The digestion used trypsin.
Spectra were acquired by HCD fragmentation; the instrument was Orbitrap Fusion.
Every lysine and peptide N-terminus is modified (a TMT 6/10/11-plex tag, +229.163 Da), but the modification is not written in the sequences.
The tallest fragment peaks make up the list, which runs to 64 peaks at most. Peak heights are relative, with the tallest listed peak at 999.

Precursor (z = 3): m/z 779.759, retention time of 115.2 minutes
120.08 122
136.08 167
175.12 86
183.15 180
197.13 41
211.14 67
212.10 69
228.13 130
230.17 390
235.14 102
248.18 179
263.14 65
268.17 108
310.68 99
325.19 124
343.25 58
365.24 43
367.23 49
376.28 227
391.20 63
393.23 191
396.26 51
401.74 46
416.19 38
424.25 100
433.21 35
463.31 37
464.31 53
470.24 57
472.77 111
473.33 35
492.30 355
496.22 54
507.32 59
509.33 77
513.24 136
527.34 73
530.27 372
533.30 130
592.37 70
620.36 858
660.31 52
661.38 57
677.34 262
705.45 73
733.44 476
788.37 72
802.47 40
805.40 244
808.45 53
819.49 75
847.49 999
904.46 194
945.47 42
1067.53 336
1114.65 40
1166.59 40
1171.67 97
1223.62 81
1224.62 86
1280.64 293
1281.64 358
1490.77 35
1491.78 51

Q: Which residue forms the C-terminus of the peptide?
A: That is arginine (R).

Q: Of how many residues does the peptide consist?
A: Residues: 19.

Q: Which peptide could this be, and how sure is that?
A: YVQINPLGGVYVQFPNSGR
Probability: 99%

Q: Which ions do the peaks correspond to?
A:
120.08 → F immonium
136.08 → Y immonium
175.12 → y1
183.15 → internal-PL-28
211.14 → internal-PL
212.10 → internal-NP
228.13 → internal-VQ
230.17 → whole tag
235.14 → internal-VY-28
263.14 → internal-VY
268.17 → internal-PLG
325.19 → internal-INP
365.24 → a1
391.20 → internal-YVQ
393.23 → b1
416.19 → y4-17
433.21 → y4
464.31 → a2
492.30 → b2
513.24 → y5-17
530.27 → y5
592.37 → a3
620.36 → b3
660.31 → y6-17
677.34 → y6
705.45 → a4
733.44 → b4
788.37 → y7-17
805.40 → y7
819.49 → a5
847.49 → b5
904.46 → y8
1067.53 → y9
1114.65 → b8
1166.59 → y10
1171.67 → b9
1223.62 → y11
1224.62 → y11 iso1
1280.64 → y12
1281.64 → y12 iso1
1490.77 → y14
1491.78 → y14 iso1